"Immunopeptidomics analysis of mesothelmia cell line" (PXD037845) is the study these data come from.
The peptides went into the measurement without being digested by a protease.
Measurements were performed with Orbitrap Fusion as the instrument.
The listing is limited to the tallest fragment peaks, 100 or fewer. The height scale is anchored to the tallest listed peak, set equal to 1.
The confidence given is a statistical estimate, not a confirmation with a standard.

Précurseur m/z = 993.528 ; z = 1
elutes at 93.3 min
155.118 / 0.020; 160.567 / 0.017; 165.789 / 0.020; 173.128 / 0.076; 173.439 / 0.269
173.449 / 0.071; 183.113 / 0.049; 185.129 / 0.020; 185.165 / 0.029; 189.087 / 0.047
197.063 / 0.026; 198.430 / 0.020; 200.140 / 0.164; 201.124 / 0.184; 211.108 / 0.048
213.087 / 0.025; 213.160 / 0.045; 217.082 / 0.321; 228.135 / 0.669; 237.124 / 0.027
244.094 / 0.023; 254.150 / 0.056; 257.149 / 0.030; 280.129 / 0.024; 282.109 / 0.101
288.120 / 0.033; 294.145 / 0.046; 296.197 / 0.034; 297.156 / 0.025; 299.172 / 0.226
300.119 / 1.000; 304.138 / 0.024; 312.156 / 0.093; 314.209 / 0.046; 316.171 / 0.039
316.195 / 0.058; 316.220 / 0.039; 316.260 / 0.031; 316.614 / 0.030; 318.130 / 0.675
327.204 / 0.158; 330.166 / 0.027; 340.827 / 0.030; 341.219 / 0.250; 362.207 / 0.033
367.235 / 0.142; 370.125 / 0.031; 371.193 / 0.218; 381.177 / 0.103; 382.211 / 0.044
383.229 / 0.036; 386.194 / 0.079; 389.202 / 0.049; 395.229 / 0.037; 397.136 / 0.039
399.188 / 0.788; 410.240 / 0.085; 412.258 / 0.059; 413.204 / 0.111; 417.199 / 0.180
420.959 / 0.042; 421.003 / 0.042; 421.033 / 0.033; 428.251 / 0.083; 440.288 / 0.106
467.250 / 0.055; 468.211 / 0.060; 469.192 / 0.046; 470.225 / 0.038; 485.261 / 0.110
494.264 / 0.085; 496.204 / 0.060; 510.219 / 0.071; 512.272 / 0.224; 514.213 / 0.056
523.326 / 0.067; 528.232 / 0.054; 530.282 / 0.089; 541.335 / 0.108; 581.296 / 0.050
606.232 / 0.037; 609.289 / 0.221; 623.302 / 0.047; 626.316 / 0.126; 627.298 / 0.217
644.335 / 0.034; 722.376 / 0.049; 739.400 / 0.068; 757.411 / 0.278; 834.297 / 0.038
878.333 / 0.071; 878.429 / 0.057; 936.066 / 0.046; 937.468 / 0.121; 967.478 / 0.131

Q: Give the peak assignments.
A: b4-H2O (399.188), b3 (318.130), b2 (217.082), b7 (757.411), internal LNL (341.219), internal NLA (299.172), b5-H2O (512.272), b6-NH3 (627.298), b4 (417.199), internal VLN (327.204), b6-H2O (626.316), internal VLNL (440.288), internal ETV-H2O (312.156), b5 (530.282), internal TVLN (428.251), b7-H2O (739.400), internal LNLA (412.258), a4 (389.202), a2 (189.087), internal TVL (314.209), internal TVL-H2O (296.197), y2 (237.124), internal ETV (330.166)

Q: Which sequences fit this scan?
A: {"SETVLNLAF": "secure"}

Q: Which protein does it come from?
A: Anaphase-promoting complex subunit 5 (ANAPC5, Q9UJX4), residues 621 to 629.